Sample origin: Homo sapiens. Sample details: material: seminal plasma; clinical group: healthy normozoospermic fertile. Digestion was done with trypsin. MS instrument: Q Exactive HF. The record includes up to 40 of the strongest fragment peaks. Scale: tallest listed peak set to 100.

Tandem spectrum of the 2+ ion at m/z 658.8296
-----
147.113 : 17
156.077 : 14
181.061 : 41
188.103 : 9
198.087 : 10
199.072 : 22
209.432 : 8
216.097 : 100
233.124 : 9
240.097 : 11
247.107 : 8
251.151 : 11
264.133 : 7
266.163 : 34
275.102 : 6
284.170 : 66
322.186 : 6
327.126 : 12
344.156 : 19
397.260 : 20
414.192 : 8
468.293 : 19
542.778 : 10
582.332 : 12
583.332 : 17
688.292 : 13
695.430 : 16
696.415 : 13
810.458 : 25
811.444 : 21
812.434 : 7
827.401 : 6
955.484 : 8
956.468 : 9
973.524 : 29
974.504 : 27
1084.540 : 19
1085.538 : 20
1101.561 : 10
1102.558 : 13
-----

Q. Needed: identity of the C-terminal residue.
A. Lysine (K)

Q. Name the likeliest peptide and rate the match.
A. SQQYDLNALHK
Probability correct: 0.90

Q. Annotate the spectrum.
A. [(147.113, "y1 +K"), (284.170, "y2 +H"), (397.260, "y3 +L"), (468.293, "y4 +A"), (582.332, "y5 +N"), (695.430, "y6 +L"), (810.458, "y7 +D"), (973.524, "y8 +Y"), (1101.561, "y9 +Q"), (216.097, "b2 +SQ"), (344.156, "b3 +Q"), (266.163, "y2-H2O"), (955.484, "y8-H2O"), (956.468, "y8-NH3"), (1084.540, "y9-NH3"), (542.778, "y9-NH3^2"), (198.087, "b2-H2O"), (199.072, "b2-NH3"), (327.126, "b3-NH3"), (188.103, "a2"), (251.151, "internal LH"), (322.186, "internal ALH"), (1085.538, "y9-NH3+i"), (1102.558, "y9+i")]

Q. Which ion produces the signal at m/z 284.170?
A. The ion y2 accounts for m/z 284.170: the last 2 residues (HK), charge 1+.

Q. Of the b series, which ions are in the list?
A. b2 and b3.